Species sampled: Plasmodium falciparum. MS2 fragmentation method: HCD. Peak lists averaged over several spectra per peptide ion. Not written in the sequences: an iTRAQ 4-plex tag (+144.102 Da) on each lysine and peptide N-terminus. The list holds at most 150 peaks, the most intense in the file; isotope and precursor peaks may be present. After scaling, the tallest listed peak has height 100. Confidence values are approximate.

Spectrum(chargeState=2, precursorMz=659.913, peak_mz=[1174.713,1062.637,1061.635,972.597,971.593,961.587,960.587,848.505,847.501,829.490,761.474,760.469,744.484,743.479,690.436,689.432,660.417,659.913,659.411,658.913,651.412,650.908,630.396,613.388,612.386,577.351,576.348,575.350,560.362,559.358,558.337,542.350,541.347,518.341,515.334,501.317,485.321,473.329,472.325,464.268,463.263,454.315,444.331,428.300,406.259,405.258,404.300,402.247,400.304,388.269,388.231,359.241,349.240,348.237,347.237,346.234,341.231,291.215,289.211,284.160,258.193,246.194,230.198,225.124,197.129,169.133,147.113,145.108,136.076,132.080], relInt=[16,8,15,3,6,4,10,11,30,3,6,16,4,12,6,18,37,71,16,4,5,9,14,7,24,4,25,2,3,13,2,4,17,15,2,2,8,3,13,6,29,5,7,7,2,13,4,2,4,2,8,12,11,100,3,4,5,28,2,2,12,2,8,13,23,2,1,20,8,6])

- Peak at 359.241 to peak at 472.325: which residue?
  Observed 113.084, residue mass 113.084, matched to leucine or isoleucine (L/I).

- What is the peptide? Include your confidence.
  LTLSALLDGK, probability 0.99

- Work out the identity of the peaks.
  tag ion 145.108 | a1+ 230.198 | b1+ 258.193 | y1+ 291.215 | b2-H2O+ 341.231 | y2+ 348.237 | y2+ iso1 349.240 | b2+ 359.241 | a3+ 444.331 | b3-H2O+ 454.315 | y3+ 463.263 | y3+ iso1 464.268 | b3+ 472.325 | b3+ iso1 473.329 | b4-H2O+ 541.347 | b4-H2O+ iso1 542.350 | y4-H2O+ 558.337 | b4+ 559.358 | b4+ iso1 560.362 | y4+ 576.348 | y4+ iso1 577.351 | b5-H2O+ 612.386 | b5-H2O+ iso1 613.388 | b5+ 630.396 | precursor-H2O++ 650.908 | precursor-H2O++ iso1 651.412 | precursor++ 659.913 | precursor++ iso1 660.417 | y5+ 689.432 | y5+ iso1 690.436 | b6+ 743.479 | b6+ iso1 744.484 | y6+ 760.469 | y6+ iso1 761.474 | y7-H2O+ 829.490 | y7+ 847.501 | y7+ iso1 848.505 | y8+ 960.587 | y8+ iso1 961.587 | b8+ 971.593 | b8+ iso1 972.597 | y9+ 1061.635 | y9+ iso1 1062.637

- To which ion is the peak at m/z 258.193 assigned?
  m/z 258.193 is labelled b1+, which refers to the first residue (L), charge 1+.

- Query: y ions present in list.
  y1, y2, y3, y4, y5, y6, y7, y8 and y9.